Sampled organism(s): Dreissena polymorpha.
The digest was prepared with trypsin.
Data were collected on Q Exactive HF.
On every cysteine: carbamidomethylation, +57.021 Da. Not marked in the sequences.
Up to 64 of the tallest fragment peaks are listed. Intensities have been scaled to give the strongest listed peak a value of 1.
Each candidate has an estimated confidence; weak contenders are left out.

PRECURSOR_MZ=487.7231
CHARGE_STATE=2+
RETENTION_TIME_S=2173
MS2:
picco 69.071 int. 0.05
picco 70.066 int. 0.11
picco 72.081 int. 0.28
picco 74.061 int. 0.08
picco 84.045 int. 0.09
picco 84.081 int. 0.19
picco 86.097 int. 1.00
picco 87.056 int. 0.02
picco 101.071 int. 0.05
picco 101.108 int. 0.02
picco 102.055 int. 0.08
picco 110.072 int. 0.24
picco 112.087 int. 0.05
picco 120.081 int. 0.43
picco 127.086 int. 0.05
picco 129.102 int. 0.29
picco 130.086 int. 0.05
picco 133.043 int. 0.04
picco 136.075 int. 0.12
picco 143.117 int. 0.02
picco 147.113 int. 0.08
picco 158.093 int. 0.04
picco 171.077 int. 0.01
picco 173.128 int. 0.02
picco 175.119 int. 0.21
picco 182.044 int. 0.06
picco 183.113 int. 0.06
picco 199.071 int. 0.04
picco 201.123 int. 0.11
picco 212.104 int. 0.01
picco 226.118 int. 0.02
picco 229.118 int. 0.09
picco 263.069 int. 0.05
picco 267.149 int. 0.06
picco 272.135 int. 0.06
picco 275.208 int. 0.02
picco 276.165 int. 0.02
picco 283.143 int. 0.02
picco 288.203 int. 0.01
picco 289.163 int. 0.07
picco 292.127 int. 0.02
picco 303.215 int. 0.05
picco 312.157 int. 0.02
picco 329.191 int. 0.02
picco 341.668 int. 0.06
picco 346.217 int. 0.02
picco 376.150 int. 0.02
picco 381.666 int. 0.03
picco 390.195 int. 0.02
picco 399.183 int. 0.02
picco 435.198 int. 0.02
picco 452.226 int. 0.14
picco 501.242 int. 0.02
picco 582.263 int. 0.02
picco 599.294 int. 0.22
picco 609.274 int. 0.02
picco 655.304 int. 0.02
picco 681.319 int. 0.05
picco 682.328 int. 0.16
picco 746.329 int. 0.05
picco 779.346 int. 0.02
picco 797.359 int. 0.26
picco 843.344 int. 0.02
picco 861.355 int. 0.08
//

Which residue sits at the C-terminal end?
R (arginine).

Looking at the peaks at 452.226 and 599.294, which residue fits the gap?
Peak-to-peak difference 147.068; matches phenylalanine (F), residue mass 147.068.

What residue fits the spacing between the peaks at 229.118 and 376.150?
Taking the difference yields 147.032, in agreement with methionine (M) with oxidation, residue mass 147.035.

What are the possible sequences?
IDM(ox)FYNR
ID confidence: 99%
Could also be: nothing close

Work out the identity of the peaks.
86.097 → imm. L/I
87.056 → imm. N
112.087 → imm. R-NH3
120.081 → imm. F
136.075 → imm. Y
158.093 → y1-NH3
175.119 → y1
201.123 → a2
229.118 → b2
263.069 → internal DM(ox)
272.135 → y2-NH3
289.163 → y2
312.157 → b3-CH4SO
376.150 → b3
435.198 → y3-NH3
452.226 → y3
582.263 → y4-NH3
599.294 → y4
682.328 → y5-CH4SO
746.329 → y5
797.359 → y6-CH4SO
843.344 → y6-H2O
861.355 → y6